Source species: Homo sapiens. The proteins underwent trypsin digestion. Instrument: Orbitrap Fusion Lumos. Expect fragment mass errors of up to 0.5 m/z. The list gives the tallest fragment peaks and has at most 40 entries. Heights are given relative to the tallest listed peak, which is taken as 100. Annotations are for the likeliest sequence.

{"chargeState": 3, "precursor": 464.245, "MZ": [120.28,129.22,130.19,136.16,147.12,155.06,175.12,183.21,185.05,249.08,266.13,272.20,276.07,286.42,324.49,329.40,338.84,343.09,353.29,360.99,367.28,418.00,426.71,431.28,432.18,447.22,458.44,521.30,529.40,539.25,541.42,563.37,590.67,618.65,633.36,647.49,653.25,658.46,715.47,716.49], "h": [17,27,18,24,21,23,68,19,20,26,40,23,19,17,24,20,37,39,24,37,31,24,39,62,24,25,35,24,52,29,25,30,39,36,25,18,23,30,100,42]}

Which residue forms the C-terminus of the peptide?
That is arginine (R).

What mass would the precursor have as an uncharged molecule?
The calculation (m/z − 1.00728) × 3 returns 1389.713 Da.

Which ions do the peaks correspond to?
* 175.12 = y1
* 529.40 = y5
* 658.46 = y6
* 715.47 = y7
* 426.71 = y8^2
* 563.37 = y11^2
* 266.13 = b2
* 353.29 = b3
* 539.25 = b5
* 338.84 = b6^2
* 367.28 = b7^2
* 521.30 = b5-H2O
* 716.49 = y7 M+1

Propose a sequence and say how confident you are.
1. HQSVSHGEAAVIR | 99%